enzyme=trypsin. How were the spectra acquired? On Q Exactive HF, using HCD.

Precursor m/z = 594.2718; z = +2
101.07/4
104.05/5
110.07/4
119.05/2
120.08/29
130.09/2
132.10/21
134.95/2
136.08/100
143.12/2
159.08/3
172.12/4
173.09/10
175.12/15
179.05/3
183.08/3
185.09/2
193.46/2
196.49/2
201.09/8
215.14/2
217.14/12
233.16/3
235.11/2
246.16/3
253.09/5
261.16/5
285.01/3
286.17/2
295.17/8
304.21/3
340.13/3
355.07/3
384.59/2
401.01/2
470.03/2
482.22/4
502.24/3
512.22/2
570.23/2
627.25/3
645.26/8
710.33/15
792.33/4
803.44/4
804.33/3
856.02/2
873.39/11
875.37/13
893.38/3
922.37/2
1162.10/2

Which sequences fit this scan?
- ASFSHDFTYL (secure)

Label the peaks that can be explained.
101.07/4 ?
104.05/5 ?
110.07/4 imm(H)
119.05/2 ?
120.08/29 imm(F)
130.09/2 ?
132.10/21 y1
134.95/2 ?
136.08/100 imm(Y)
143.12/2 ?
159.08/3 b2
172.12/4 ?
173.09/10 ?
175.12/15 ?
179.05/3 ?
183.08/3 ?
185.09/2 ?
193.46/2 ?
196.49/2 ?
201.09/8 ?
215.14/2 ?
217.14/12 ?
233.16/3 ?
235.11/2 internal SF
246.16/3 ?
253.09/5 internal HD
261.16/5 ?
285.01/3 ?
286.17/2 ?
295.17/8 y2
304.21/3 ?
340.13/3 internal SHD
355.07/3 ?
384.59/2 ?
401.01/2 ?
470.03/2 ?
482.22/4 ?
502.24/3 ?
512.22/2 b5-H2O
570.23/2 ?
627.25/3 b6-H2O
645.26/8 b6
710.33/15 ?
792.33/4 b7
803.44/4 ?
804.33/3 ?
856.02/2 ?
873.39/11 ?
875.37/13 b8-H2O
893.38/3 b8
922.37/2 ?
1162.10/2 ?

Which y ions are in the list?
y1 and y2.